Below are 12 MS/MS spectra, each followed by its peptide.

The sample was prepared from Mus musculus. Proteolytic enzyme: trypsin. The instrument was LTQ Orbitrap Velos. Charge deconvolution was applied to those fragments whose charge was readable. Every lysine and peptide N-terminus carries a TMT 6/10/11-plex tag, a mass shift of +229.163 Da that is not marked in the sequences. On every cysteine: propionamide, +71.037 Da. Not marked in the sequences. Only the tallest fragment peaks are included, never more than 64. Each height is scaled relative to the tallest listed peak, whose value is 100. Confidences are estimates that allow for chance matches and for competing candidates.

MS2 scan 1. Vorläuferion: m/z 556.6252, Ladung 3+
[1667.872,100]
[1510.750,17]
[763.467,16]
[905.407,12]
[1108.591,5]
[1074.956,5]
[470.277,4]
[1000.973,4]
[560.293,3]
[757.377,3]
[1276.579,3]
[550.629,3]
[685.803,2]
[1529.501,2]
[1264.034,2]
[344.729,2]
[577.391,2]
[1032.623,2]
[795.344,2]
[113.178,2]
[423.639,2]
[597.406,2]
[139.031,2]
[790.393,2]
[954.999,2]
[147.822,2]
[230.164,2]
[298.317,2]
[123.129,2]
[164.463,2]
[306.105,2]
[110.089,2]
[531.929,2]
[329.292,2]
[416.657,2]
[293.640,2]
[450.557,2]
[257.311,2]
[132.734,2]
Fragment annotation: 763.467 (y5+), 1108.591 (y8+), 560.293 (b3+), 790.393 (b5+), 905.407 (b6+), 344.729 (y4-H2O++), 550.629 (p-H2O+++), 1667.872 (p+)
Best candidate: QSDTEDGSSKR (prob. 90%)

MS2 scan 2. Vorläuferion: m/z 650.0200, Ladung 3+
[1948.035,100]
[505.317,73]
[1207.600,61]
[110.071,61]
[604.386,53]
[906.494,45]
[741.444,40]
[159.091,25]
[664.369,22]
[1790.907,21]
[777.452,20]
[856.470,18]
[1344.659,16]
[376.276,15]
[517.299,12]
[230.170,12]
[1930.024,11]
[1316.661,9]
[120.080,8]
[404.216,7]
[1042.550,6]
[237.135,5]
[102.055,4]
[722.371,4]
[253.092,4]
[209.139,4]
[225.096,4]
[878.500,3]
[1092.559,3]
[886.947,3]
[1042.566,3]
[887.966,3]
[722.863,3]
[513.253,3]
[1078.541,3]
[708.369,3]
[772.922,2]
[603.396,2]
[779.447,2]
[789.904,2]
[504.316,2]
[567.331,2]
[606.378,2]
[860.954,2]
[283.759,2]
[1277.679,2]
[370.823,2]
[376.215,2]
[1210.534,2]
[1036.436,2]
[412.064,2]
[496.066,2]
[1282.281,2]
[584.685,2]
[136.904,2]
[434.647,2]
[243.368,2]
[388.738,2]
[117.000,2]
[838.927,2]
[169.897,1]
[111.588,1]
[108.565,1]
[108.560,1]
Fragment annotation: 376.276 (y1+), 505.317 (y2+), 604.386 (y3+), 741.444 (y4+), 856.470 (y5+), 1042.550 (y6+), 772.922 (y10++), 404.216 (b1+), 517.299 (b2+), 664.369 (b3+), 777.452 (b4+), 906.494 (b5+), 1207.600 (b7+), 1344.659 (b8+), 722.371 (b9++), 878.500 (a5+), 1316.661 (a8+), 1948.035 (p+), 209.139 (internal-HV-CO), 225.096 (internal-DH-CO), 237.135 (internal-HV), 253.092 (internal-DH), 102.055 (immonium E), 110.071 (immonium H), 120.080 (immonium F), 159.091 (immonium W), 230.170 (tag ion)
Best candidate: CIFLEWDHVEK (prob. 99%)

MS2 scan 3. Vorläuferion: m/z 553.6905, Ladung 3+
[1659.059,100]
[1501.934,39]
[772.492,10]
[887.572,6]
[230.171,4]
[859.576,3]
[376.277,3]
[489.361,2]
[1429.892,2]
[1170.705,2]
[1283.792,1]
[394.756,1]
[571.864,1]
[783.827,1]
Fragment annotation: 376.277 (y1+), 489.361 (y2+), 772.492 (y4+), 394.756 (b4++), 887.572 (b5+), 1170.705 (b7+), 1283.792 (b8+), 859.576 (a5+), 1659.059 (p+), 230.171 (tag ion)
Best candidate: GSGKVPWLK (prob. 90%)

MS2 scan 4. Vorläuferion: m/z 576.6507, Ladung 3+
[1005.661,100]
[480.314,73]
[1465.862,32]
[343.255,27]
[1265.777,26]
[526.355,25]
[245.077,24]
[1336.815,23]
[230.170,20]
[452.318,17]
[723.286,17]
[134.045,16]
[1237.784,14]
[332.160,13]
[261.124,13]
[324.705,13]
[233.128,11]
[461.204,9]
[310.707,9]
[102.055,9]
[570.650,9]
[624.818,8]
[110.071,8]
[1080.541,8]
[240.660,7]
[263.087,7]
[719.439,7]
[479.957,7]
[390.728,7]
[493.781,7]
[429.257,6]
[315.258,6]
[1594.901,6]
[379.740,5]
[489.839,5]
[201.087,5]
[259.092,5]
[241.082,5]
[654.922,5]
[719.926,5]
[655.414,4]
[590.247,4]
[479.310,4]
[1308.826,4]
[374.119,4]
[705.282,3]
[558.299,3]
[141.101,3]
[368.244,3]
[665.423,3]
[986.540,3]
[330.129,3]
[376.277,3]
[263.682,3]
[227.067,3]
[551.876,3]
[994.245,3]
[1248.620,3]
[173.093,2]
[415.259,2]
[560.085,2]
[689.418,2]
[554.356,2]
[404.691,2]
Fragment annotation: 134.045 (y1+), 263.087 (y2+), 723.286 (y6+), 1080.541 (y7+), 1248.620 (y9+), 624.818 (y9++), 343.255 (b1+), 480.314 (b2+), 240.660 (b2++), 324.705 (b4++), 1005.661 (b5+), 1265.777 (b7+), 1336.815 (b8+), 1465.862 (b9+), 1594.901 (b10+), 245.077 (y2-H2O+), 374.119 (y3-H2O+), 315.258 (a1+), 452.318 (a2+), 1237.784 (a7+), 1308.826 (a8+), 570.650 (p-H2O+++), 173.093 (internal-AE-CO), 201.087 (internal-AE), 233.128 (internal-PY-CO), 241.082 (internal-EE-H2O), 259.092 (internal-EE), 261.124 (internal-PY), 330.129 (internal-AEE), 332.160 (internal-PYA), 461.204 (internal-PYAE), 526.355 (internal-PAK), 590.247 (internal-PYAEE), 689.418 (internal-AKPY), 102.055 (immonium E), 110.071 (immonium H), 230.170 (tag ion)
Best candidate: LHPAKPYAEED (prob. 99%)

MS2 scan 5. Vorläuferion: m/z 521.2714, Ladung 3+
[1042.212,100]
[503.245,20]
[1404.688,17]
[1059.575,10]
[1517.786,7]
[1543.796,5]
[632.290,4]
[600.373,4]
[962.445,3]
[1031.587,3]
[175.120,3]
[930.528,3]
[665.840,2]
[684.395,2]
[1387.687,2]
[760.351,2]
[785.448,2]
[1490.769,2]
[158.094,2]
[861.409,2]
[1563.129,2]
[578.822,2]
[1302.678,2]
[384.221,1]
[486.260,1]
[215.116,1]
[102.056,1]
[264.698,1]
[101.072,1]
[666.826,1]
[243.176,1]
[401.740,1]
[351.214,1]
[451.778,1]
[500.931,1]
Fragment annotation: 175.120 (y1+), 503.245 (y4+), 632.290 (y5+), 760.351 (y6+), 861.409 (y7+), 962.445 (y8+), 243.176 (b2++), 600.373 (b3+), 351.214 (b4++), 401.740 (b5++), 930.528 (b6+), 1059.575 (b7+), 578.822 (b8++), 665.840 (b9++), 1387.687 (b10+), 158.094 (y1-NH3+), 215.116 (y2-NH3+), 684.395 (b4-NH3+), 785.448 (b5-NH3+), 101.072 (immonium Q), 102.056 (immonium E)
Best candidate: VRDTTQEPCGR (prob. 99%)

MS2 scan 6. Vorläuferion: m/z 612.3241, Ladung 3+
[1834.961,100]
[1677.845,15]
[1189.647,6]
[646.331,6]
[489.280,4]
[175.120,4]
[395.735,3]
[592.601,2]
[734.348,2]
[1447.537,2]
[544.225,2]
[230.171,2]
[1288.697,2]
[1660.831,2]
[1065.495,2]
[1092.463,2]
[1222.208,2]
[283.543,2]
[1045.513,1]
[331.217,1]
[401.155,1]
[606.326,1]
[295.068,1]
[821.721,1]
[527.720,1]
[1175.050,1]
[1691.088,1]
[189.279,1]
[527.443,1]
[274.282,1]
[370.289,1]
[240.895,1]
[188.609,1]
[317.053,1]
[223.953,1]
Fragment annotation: 175.120 (y1+), 395.735 (y4++), 1189.647 (y8+), 331.217 (b1+), 646.331 (b4+), 1045.513 (b8+), 1660.831 (b11+), 606.326 (p-H2O+++), 1834.961 (p+), 230.171 (tag ion)
Best candidate: TAEDQGVDEKER (prob. 90%)

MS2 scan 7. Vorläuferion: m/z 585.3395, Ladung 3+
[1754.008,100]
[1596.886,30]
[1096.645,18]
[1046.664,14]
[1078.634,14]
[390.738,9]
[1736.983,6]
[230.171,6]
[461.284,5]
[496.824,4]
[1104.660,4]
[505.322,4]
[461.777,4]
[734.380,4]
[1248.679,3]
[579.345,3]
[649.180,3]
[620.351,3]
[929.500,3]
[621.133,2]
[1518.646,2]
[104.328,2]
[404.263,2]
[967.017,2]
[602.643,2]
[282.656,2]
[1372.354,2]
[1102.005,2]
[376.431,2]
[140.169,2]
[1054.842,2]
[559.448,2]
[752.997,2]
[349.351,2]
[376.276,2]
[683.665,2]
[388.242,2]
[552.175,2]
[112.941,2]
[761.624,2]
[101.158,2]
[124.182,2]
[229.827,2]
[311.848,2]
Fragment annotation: 376.276 (y1+), 505.322 (y2+), 620.351 (y3+), 734.380 (y4+), 404.263 (b3++), 461.284 (b4++), 929.500 (y6-H2O+), 579.345 (p-H2O+++), 1754.008 (p+), 230.171 (tag ion)
Best candidate: KGYNVNDEK (prob. 90%)

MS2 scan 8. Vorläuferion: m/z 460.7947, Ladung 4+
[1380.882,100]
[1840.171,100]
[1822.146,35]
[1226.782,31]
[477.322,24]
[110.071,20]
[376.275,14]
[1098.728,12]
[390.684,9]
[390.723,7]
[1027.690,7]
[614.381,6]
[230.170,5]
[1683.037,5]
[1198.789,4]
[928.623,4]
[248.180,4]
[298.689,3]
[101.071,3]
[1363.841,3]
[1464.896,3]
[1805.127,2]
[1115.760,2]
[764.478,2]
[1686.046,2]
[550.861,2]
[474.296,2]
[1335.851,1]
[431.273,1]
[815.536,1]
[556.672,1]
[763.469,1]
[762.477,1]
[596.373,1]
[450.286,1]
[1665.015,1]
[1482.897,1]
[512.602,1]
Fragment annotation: 376.275 (y1+), 477.322 (y2+), 614.381 (y3+), 815.536 (b3+), 928.623 (b4+), 1027.690 (b5+), 1098.728 (b6+), 1226.782 (b7+), 1363.841 (b8+), 1464.896 (b9+), 596.373 (y3-H2O+), 298.689 (y3-H2O++), 1198.789 (a7+), 1335.851 (a8+), 1840.171 (p+), 101.071 (immonium Q), 110.071 (immonium H), 230.170 (tag ion)
Best candidate: VKEIVAQHTK (prob. 99%)

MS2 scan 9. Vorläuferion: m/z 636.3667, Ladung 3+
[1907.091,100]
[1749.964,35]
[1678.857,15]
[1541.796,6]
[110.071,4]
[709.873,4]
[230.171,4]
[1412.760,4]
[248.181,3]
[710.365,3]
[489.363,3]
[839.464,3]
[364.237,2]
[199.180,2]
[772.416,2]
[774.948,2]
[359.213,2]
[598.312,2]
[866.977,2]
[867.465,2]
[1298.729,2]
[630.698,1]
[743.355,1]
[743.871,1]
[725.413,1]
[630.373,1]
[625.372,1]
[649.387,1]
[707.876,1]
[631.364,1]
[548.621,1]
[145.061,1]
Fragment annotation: 489.363 (y2+), 625.372 (y6++), 725.413 (y8++), 774.948 (y9++), 359.213 (b1+), 709.873 (b8++), 630.698 (p-NH3+++), 1907.091 (p+), 230.171 (tag ion)
Best candidate: EVAENCKDIK (prob. 90%)

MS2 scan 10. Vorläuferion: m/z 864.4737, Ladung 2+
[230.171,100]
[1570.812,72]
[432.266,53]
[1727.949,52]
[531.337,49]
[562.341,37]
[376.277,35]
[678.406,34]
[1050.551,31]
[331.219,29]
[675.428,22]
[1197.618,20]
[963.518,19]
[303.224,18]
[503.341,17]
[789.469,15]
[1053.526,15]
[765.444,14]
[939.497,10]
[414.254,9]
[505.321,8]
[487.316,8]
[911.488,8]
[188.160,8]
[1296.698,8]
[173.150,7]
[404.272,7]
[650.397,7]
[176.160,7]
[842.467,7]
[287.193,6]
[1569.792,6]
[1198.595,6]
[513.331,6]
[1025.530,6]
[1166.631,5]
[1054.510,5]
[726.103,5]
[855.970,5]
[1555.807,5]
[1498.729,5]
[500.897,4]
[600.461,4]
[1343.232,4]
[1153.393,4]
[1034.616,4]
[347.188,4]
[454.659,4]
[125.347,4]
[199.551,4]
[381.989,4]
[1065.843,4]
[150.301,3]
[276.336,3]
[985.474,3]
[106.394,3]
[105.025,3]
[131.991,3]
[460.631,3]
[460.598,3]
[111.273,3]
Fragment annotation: 376.277 (y1+), 505.321 (y2+), 562.341 (y3+), 675.428 (y4+), 789.469 (y5+), 963.518 (y6+), 1050.551 (y7+), 1197.618 (y8+), 1296.698 (y9+), 331.219 (b1+), 432.266 (b2+), 531.337 (b3+), 678.406 (b4+), 765.444 (b5+), 1053.526 (b7+), 487.316 (y2-H2O+), 414.254 (b2-H2O+), 513.331 (b3-H2O+), 303.224 (a1+), 404.272 (a2+), 503.341 (a3+), 1025.530 (a7+), 855.970 (p-NH3++), 1727.949 (p+), 230.171 (tag ion)
Best candidate: TTVFSCNLGEK (prob. 99%)

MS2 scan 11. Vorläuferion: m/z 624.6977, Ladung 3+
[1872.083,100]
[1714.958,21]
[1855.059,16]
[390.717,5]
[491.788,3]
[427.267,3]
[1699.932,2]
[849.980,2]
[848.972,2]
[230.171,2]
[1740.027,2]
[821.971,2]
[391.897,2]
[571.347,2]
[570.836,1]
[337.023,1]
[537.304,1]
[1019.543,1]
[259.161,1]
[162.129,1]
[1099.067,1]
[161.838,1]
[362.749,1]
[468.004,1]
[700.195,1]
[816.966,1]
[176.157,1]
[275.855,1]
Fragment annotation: 1019.543 (y7+), 362.749 (b2++), 427.267 (b3++), 491.788 (b4++), 570.836 (b6++), 1740.027 (b9+), 1872.083 (p+), 230.171 (tag ion)
Best candidate: KHEEGTEKLN (prob. 90%)

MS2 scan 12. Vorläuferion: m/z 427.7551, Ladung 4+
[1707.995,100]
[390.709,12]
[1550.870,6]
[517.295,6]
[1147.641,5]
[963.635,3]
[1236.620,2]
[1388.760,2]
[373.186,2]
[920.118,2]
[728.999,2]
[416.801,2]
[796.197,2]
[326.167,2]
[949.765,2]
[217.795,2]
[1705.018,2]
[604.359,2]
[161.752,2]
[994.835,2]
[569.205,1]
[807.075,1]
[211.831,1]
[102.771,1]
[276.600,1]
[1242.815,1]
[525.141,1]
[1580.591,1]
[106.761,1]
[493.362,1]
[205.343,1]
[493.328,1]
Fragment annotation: 416.801 (y3++), 963.635 (y4+), 604.359 (y6++), 373.186 (b4++), 1707.995 (p+)
Best candidate: DRDEMVKK (prob. 90%)